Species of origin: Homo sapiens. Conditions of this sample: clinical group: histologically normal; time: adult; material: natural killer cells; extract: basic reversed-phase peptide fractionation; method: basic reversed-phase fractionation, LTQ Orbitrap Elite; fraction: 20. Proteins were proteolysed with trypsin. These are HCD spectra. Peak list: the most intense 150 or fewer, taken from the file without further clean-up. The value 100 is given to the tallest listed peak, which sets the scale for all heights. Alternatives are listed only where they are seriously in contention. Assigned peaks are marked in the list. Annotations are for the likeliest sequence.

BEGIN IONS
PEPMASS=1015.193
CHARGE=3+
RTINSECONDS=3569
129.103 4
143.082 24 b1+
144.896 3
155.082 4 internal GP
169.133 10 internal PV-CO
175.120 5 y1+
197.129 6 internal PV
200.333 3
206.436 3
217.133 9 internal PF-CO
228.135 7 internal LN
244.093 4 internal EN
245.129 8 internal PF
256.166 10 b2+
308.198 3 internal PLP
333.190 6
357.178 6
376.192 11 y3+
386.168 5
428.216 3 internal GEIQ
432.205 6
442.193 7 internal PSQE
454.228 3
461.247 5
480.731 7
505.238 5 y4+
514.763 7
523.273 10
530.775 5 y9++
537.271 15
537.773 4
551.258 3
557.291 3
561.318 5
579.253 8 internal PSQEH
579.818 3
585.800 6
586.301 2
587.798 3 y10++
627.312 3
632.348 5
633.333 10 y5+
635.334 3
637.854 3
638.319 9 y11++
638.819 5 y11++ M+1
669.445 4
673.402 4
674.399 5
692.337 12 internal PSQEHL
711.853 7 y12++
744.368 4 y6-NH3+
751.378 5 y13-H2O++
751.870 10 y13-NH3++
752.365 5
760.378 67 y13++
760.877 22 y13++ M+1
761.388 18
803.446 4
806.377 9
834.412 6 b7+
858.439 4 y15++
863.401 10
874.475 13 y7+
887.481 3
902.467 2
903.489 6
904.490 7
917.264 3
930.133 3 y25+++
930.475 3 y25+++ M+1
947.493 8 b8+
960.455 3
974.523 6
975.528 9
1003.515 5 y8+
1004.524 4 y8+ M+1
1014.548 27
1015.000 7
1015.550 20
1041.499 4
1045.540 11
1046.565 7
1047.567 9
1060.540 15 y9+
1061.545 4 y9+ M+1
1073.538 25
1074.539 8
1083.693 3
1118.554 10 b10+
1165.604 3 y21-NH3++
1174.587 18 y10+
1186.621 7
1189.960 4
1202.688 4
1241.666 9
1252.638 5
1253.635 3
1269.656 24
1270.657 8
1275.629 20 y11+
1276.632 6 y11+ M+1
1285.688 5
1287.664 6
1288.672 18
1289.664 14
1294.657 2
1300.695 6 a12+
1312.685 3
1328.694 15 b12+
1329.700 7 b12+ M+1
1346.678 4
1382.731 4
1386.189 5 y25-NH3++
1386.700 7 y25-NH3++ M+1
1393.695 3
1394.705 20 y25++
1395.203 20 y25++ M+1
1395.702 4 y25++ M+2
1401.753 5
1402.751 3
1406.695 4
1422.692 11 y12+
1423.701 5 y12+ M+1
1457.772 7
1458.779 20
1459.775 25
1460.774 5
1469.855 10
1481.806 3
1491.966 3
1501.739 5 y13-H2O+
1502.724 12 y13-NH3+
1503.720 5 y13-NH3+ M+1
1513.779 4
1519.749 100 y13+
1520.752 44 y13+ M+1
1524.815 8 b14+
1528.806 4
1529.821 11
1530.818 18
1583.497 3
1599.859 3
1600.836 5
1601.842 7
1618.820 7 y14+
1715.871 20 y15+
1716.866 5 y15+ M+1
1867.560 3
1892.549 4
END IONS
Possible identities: {"[+43.0058]-VIPSQEHLNGPLPVPFTNGEIQKENSR": "99%"}
Elemental formula: C133H211N39O43 | Share of listed intensity explained: 54% | Protein match: Na(+)/H(+) exchange regulatory cofactor NHE-RF1 (NHERF1, O14745)